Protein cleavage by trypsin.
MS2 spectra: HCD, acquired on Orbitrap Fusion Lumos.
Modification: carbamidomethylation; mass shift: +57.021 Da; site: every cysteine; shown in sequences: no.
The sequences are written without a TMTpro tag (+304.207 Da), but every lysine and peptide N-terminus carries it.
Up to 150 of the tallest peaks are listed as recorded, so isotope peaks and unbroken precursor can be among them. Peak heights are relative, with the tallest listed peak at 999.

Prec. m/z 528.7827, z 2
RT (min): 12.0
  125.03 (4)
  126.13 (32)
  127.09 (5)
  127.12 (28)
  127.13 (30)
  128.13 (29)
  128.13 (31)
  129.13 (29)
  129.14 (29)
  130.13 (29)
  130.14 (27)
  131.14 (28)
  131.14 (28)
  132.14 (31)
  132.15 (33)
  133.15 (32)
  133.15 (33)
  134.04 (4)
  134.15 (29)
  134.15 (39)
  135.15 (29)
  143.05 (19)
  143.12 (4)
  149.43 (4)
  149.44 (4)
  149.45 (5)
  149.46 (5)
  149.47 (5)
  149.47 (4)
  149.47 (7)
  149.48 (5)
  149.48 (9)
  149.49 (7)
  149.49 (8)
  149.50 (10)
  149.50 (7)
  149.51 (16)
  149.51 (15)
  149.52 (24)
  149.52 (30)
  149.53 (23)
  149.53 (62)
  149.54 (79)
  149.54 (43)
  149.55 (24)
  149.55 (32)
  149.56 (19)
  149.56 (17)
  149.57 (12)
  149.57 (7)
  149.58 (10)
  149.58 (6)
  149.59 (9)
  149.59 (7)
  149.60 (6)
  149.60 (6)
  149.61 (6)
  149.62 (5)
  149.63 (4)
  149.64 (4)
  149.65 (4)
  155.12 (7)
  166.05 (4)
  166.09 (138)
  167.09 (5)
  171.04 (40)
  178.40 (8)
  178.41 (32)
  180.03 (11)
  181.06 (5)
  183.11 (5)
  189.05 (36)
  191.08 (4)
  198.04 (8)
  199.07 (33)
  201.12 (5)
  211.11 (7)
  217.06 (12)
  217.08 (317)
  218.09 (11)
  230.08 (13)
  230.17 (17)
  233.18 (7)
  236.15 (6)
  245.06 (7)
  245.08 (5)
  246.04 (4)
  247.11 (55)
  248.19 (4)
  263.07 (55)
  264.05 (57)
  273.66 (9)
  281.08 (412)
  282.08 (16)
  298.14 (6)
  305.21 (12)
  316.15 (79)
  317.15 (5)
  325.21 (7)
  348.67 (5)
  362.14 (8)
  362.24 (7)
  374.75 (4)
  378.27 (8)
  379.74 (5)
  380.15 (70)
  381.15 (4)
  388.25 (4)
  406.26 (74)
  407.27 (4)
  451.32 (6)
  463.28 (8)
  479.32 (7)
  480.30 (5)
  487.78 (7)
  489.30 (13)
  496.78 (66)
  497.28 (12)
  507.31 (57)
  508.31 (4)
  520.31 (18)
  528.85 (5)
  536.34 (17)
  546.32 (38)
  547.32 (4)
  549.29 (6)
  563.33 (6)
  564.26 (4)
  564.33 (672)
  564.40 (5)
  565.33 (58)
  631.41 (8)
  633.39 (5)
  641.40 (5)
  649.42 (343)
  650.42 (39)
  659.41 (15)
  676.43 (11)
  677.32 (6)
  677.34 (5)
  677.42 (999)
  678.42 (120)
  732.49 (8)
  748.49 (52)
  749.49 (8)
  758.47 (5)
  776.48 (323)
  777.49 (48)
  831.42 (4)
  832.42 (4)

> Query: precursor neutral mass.
1055.551 Da, which is the difference m/z − 1.00728 multiplied by 2.

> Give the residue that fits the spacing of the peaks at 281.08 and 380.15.
With a residue mass of 99.07, valine (V) matches the gap of 99.07.

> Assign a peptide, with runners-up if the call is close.
TTGIVM[+15.9949]D
Reliability: confident
Close rivals: none in contention

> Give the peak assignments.
126.13 reporter ion, 127.12 reporter ion, 127.13 reporter ion, 128.13 reporter ion, 128.13 reporter ion, 129.13 reporter ion, 129.14 reporter ion, 130.13 reporter ion, 130.14 reporter ion, 131.14 reporter ion, 131.14 reporter ion, 132.14 reporter ion, 132.15 reporter ion, 133.15 reporter ion, 133.15 reporter ion, 134.15 reporter ion, 134.15 reporter ion, 135.15 reporter ion, 217.08 y2-CH4SO, 218.09 y2-CH4SO iso1, 247.11 VM[+15.9949] internal, 263.07 y2-H2O, 281.08 y2, 282.08 y2 iso1, 305.21 cleaved tag, 316.15 y3-CH4SO, 317.15 y3-CH4SO iso1, 362.14 y3-H2O, 378.27 a1, 380.15 y3, 381.15 y3 iso1, 406.26 b1, 407.27 b1 iso1, 479.32 a2, 489.30 b2-H2O, 496.78 parent-CH4SO++, 497.28 parent-CH4SO++ iso1, 507.31 b2, 508.31 b2 iso1, 536.34 a3, 546.32 b3-H2O, 547.32 b3-H2O iso1, 564.33 b3, 565.33 b3 iso1, 649.42 a4, 650.42 a4 iso1, 659.41 b4-H2O, 677.42 b4, 678.42 b4 iso1, 748.49 a5, 749.49 a5 iso1, 758.47 b5-H2O, 776.48 b5, 777.49 b5 iso1

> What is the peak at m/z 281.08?
m/z 281.08: y2, the last 2 residues (MD), charge 1+.

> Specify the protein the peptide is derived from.
Actin, cytoplasmic 2 (ACTG1, P63261), residues 148 to 154 (not unique: other genes encoding it, 7).

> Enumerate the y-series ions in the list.
y2 and y3.

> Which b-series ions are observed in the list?
b1, b2, b3, b4 and b5.